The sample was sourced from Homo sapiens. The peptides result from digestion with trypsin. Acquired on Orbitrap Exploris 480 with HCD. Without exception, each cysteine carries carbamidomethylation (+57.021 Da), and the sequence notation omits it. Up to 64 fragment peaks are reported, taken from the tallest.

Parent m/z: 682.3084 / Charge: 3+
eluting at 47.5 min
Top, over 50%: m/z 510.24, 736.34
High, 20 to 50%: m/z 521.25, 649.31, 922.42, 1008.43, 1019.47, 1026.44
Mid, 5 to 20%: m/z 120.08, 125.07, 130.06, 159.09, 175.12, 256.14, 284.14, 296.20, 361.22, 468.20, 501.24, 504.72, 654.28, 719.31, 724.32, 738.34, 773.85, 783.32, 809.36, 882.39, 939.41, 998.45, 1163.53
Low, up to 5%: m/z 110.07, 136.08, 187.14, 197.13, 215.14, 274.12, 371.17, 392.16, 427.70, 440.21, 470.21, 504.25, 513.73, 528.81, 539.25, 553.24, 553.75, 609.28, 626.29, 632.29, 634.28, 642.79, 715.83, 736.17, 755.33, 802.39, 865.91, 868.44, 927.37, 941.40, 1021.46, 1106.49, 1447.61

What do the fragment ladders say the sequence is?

Precursor record: m/z 682.3084 | charge 3+ | neutral mass 2043.903 Da.

Here is the y series, read from the C-terminus and starting from water plus a proton (19.018):
y1 175.12: +156.10 = R
y3 361.22: +186.10 = perhaps S + V (order unknown)
y4 521.25: +160.03 = C(+57.02)
y5 649.31: +128.06 = Q
y6 736.34: +87.03 = S
y7 922.42: +186.08 = W
y8 1019.47: +97.05 = P
y9 1106.49: +87.02 = S
MH+ minus the last y ion: 938.42 = an unassigned stretch

b ladder (N-terminus first), start = proton (1.007):
b2 274.12: +273.11 = perhaps C(+57.02) + L/I, or S + W (order unknown)
b4 468.20: +194.08 = perhaps G + H (order unknown)
b5 654.28: +186.08 = W
b6 783.32: +129.04 = E
b7 882.39: +99.07 = V
b8 939.41: +57.02 = G
b9 1026.44: +87.03 = S

From these steps alone: (273.11 Da)(194.08 Da)WEVGSPWSQC(186.10 Da)R.

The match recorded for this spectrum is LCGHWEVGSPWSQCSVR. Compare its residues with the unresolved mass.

LC[Carbamidomethyl] weighs 273.115, for the gap of 273.11.
GH weighs 194.080, for the gap of 194.08.
SV weighs 186.100, for the gap of 186.10.
Its calculated mass is 2043.904 Da, and the precursor gives 2043.903.

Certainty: 0.99
Identified fragments:
- 736.34: y6
- 510.24: y8^2
- 922.42: y7
- 1019.47: y8
- 1026.44: b9
- 1008.43: b9-18
- 521.25: y4
- 649.31: y5
- 882.39: b7
- 783.32: b6
- 284.14: int(PW)
- 256.14: int(PW-28)
- 939.41: b8
- 654.28: b5
- 501.24: y8-18^2
- 175.12: y1
- 159.09: imm W
- 361.22: y3
- 468.20: b4
- 719.31: y6-17
- 998.45: a9
- 504.72: b9-18^2
- 1163.53: y10
- 392.16: b6^2
- 755.33: a6
- 513.73: b9^2
- 274.12: b2
- 371.17: int(SPW)
- 553.24: b10-18^2
- 553.75: y9^2
- 632.29: y5-17
- 440.21: a4
- 470.21: b8^2
- 110.07: imm H
- 1106.49: y9